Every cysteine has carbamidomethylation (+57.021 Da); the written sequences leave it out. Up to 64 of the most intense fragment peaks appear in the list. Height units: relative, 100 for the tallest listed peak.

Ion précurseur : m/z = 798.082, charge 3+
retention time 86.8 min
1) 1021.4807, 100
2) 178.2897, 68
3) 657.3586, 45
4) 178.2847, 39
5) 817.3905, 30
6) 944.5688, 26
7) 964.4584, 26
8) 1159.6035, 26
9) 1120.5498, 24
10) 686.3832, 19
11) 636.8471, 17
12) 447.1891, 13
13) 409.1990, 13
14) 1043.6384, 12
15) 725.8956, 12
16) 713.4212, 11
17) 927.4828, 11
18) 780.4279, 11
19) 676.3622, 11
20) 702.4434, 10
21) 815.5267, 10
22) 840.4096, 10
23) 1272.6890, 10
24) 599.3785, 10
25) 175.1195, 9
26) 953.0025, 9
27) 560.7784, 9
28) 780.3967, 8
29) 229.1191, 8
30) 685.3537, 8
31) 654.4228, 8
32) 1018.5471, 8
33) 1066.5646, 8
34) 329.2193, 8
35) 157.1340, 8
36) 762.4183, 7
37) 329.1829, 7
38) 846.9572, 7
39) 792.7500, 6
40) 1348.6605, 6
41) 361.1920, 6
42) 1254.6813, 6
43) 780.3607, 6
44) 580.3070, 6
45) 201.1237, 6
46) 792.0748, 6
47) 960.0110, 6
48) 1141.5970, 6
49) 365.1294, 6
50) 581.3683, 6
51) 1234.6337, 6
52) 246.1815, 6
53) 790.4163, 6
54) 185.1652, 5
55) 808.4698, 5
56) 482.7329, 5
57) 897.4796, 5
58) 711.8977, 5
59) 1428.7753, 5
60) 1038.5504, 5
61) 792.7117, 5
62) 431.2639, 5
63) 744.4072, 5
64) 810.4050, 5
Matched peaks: 175.1195 [y1+] | 431.2639 [y3+] | 657.3586 [y5+] | 329.1829 [y5++] | 817.3905 [y6+] | 409.1990 [y6++] | 964.4584 [y7+] | 482.7329 [y7++] | 1021.4807 [y8+] | 1120.5498 [y9+] | 560.7784 [y9++] | 1348.6605 [y11+] | 840.4096 [y14++] | 599.3785 [b6+] | 713.4212 [b7+] | 1159.6035 [b11+] | 1272.6890 [b12+] | 1428.7753 [b14+] | 581.3683 [b6-H2O+] | 1141.5970 [b11-H2O+] | 1254.6813 [b12-H2O+] | 792.0748 [precursor-H2O+++] | 201.1237 [internal DL-CO] | 229.1191 [internal DL] | 365.1294 [internal GFC] | 447.1891 [internal PAYD]
ID: VATITLNPAYDLVGFCPEIE(me)R
Probability correct: 80%
Also possible: VATITLNPAYDLVGFCPE(me)IER (confidence 5%)
Measured neutral mass: 2391.224 Da

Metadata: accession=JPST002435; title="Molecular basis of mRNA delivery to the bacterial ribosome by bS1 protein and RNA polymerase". The biological source of the sample is Escherichia coli. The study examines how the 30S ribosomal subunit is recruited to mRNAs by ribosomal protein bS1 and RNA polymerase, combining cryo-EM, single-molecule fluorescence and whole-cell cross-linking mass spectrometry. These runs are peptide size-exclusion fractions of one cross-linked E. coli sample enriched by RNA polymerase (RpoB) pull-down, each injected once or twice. The sample: fraction: peptide SEC fraction 7. Digestion enzyme: trypsin. Fragment spectra were generated by HCD and measured on Orbitrap Fusion Lumos.